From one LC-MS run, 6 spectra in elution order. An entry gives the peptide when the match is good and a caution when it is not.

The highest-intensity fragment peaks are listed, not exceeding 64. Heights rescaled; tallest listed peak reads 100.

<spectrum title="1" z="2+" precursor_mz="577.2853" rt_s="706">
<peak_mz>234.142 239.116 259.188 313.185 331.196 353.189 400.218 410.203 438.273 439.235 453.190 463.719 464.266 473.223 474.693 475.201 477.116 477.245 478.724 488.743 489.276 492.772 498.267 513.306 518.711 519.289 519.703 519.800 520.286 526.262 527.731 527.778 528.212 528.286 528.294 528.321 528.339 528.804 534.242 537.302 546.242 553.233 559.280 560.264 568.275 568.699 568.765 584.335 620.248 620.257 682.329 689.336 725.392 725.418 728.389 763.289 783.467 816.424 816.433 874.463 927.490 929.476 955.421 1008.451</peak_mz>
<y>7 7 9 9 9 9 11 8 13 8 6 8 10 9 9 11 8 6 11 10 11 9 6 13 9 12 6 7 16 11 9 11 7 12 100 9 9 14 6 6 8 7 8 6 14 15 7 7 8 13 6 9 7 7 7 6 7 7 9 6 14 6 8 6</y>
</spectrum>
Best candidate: KAGGSAALS[Phospho]PSK, very likely, 95%
PTMs: phosphorylation on S9
Monoisotopic mass: 1152.5540 Da
Matched intensity: 34%
Peptide ends: one end was not made by the enzyme
Fragment matches: 234.142 [y2], 331.196 [y3], 682.329 [y6], 313.185 [y3-H2O], 400.218 [y4-H3PO4], 513.306 [y5-H3PO4], 584.335 [y6-H3PO4], 927.490 [y11-H3PO4], 1008.451 [y11-NH3], 526.262 [b7-NH3], 725.392 [b9-H3PO4], 528.294 [parent-H3PO4 2+], 568.275 [parent-H2O 2+], 568.765 [parent-NH3 2+]

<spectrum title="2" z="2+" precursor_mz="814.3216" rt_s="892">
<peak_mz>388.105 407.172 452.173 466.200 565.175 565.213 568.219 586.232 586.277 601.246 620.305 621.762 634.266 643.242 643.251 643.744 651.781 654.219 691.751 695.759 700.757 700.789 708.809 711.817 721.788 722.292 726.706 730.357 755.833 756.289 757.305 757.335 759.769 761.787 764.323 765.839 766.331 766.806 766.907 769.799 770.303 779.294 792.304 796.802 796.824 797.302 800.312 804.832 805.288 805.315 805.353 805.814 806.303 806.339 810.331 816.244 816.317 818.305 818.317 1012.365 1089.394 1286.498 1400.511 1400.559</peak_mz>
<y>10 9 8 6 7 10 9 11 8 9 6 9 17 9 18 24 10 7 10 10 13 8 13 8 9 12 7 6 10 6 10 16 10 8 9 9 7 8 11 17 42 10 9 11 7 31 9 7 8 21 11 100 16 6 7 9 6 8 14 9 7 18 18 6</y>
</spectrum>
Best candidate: NIDDGTSDRPY[Phospho]SHA, likely, 65%; NIDDGTSDRPYS[Phospho]HA, long shot, 5%
The site of the modification is ambiguous.
Fragment matches (first sequence): 654.219 [y5], 810.331 [y6], 643.242 [y11 2+], 1400.511 [y12], 700.757 [y12 2+], 757.305 [y13 2+], 818.317 [b8], 769.799 [b13 2+], 691.751 [y12-H2O 2+], 800.312 [b8-H2O], 805.315 [parent-H2O 2+], 805.814 [parent-NH3 2+]

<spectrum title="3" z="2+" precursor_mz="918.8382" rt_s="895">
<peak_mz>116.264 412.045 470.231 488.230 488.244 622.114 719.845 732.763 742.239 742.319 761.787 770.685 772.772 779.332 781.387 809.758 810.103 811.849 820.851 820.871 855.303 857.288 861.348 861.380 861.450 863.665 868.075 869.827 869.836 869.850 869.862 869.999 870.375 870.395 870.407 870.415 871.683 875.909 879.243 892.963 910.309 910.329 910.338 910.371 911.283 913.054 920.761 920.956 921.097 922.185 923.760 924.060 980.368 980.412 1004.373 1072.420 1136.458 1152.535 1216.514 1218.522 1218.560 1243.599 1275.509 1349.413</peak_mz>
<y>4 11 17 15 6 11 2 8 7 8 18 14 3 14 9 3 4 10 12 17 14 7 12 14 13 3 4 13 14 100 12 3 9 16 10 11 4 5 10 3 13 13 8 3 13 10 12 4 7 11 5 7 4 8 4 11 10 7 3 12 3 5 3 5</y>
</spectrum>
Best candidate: none found

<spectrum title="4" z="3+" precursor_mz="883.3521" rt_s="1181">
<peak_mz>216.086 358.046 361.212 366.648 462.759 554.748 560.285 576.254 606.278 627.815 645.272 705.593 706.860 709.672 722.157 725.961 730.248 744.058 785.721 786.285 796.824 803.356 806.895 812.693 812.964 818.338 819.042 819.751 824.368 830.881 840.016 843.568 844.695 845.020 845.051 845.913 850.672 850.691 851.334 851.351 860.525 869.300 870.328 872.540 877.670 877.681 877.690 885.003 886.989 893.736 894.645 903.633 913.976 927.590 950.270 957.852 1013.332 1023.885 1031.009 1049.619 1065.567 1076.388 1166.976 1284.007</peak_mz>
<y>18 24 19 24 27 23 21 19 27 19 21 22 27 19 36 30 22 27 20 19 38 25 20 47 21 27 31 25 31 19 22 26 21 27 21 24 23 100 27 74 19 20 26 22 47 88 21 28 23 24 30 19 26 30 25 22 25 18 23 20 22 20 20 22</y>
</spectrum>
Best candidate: no confident match

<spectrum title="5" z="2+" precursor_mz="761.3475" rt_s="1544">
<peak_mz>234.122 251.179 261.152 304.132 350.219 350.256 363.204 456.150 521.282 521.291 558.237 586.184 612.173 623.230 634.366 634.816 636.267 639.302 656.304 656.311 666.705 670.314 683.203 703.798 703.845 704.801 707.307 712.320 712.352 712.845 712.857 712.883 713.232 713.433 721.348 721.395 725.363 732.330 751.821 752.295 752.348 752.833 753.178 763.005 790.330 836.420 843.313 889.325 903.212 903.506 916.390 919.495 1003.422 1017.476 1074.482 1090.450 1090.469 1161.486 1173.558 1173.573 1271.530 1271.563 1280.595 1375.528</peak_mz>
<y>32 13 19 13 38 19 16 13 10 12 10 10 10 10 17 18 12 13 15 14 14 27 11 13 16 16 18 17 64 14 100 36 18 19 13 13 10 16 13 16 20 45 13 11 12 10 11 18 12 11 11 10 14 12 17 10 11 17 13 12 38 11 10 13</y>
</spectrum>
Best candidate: LHVGNISPTC[Carbamidomethyl]T[Phospho]N[Deamidated]K, toss-up, 60%
Fragment matches: 1271.530 [y11], 636.267 [y11 2+], 704.801 [y12 2+], 350.219 [b3], 521.282 [b5], 634.366 [b6], 721.395 [b7], 919.495 [b9], 790.330 [y7-H3PO4], 1017.476 [y9-H3PO4], 1074.482 [y10-H3PO4], 1173.558 [y11-H3PO4], 639.302 [b12-H3PO4 2+], 712.352 [parent-H3PO4 2+], 752.833 [parent-NH3 2+], 712.857 [parent-H3PO4 2+ isotope]

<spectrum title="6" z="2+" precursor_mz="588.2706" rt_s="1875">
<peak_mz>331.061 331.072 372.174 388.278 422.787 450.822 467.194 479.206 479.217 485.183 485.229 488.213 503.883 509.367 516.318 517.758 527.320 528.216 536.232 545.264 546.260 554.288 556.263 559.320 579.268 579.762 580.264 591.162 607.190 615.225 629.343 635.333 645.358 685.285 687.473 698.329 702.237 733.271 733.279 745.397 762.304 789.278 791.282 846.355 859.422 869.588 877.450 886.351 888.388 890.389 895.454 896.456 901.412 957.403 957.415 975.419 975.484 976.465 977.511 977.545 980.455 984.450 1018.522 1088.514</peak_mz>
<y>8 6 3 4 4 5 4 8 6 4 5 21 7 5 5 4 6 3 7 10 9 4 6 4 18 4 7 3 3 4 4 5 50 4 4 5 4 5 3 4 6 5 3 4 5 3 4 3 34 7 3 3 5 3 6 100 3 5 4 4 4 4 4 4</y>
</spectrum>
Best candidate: SLSY[Phospho]EELVR, near certain, 99%
PTMs: phosphorylation on Y4
Monoisotopic mass: 1174.5271 Da
Matched intensity: 54%
Peptide ends: one end was not made by the enzyme
Fragment matches: 516.318 [y4], 645.358 [y5], 888.388 [y6], 975.419 [y7], 488.213 [y7 2+], 1088.514 [y8], 789.278 [b6], 957.403 [y7-H2O], 479.206 [y7-H2O 2+], 536.232 [y8-NH3 2+], 579.268 [parent-H2O 2+], 579.762 [parent-NH3 2+], 331.072 [int. SY[Phospho]]

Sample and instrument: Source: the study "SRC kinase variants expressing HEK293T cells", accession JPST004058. The sample was sourced from Homo sapiens. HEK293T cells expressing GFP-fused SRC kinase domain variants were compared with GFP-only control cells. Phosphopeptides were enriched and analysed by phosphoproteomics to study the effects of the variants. Recorded for this sample: strain: HEK293T; material: cell lysate; extract: TiO2 phosphopeptide enrichment. Digestion enzyme: trypsin.